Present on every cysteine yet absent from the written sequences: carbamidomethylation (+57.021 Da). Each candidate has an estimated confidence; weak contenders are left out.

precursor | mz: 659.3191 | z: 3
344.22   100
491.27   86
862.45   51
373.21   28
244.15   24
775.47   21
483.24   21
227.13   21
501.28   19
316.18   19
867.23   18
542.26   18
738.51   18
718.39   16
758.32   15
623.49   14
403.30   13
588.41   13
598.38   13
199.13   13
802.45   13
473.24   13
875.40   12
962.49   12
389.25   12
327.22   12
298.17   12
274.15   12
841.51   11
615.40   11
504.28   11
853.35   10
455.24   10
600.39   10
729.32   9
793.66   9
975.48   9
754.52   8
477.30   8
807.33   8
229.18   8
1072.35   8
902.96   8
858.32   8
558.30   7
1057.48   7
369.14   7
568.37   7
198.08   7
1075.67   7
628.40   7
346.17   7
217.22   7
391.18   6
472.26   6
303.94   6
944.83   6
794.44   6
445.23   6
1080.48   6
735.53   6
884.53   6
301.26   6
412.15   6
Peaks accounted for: y3 at 389.25, y4 at 504.28, y6 at 754.52, y7 at 841.51, y12++ at 738.51, y13++ at 802.45, y14++ at 867.23, b3 at 244.15, b4 at 373.21, b5 at 501.28, b10++ at 568.37, y5-NH3 at 600.39, b5-H2O at 483.24, a5 at 473.24
Possible identities: {"DGAEQYTLQESHIDLEK": "90%"}
Modified residues: none; Formula: C84H130N22O33; Error: +9.3 ppm; Explained intensity: 23%; Bond coverage: 7 of 16; Taxon: Leishmania donovani; Precursor neutral mass: 1974.935 Da; Residues the ladder does not order: D1-A3, Y6-E10, H12-I13, L15-K17

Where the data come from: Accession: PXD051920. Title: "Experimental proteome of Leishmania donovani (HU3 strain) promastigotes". The sample was sourced from Leishmania donovani. The sample: strain: HU3; material: promastigote cells; time: mid-logarithmic growth phase; medium: RPMI with 10% fetal bovine serum and hemin. Proteolytic enzyme: trypsin. Mass spectrometer: LTQ Orbitrap Velos. Fragments were measured at unit resolution, so match them within 0.5 m/z.